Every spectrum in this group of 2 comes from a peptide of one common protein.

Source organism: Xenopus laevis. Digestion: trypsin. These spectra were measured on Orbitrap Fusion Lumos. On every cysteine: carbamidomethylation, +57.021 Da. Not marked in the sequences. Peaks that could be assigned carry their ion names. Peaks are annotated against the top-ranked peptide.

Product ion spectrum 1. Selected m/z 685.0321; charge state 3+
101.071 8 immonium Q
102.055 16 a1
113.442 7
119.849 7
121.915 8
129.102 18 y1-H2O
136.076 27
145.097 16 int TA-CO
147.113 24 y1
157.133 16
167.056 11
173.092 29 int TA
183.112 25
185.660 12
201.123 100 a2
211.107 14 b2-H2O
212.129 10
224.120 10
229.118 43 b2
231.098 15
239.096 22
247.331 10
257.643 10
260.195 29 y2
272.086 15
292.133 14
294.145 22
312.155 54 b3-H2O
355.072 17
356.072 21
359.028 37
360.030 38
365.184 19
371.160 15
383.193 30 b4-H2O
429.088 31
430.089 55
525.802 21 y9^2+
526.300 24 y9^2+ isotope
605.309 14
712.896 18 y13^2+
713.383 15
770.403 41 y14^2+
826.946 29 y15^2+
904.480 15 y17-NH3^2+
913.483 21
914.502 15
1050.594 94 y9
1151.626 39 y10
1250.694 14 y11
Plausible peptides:
1) EVTAIDSSVTPQHLESVLK 99%

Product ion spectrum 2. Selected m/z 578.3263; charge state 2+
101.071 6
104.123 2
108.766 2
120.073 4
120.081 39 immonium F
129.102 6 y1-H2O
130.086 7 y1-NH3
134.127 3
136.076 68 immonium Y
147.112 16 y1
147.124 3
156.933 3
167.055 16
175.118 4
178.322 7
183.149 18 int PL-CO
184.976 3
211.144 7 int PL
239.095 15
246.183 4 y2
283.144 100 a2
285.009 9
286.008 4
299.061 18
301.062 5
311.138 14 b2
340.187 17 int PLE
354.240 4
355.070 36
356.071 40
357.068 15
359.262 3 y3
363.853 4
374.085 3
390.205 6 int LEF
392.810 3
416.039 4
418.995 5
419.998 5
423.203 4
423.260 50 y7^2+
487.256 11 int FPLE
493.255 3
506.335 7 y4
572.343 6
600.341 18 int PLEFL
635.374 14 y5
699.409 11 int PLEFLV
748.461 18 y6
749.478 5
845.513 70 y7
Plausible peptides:
1) YFPLEFLVK 99%

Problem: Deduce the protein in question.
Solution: Nuclear pore complex protein Nup155 (nup155.L, Q7ZWL0).

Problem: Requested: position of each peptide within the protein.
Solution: EVTAIDSSVTPQHLESVLK (688-706), YFPLEFLVK (1258-1266).

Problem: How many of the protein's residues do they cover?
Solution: Coverage 2% (28/1388 residues).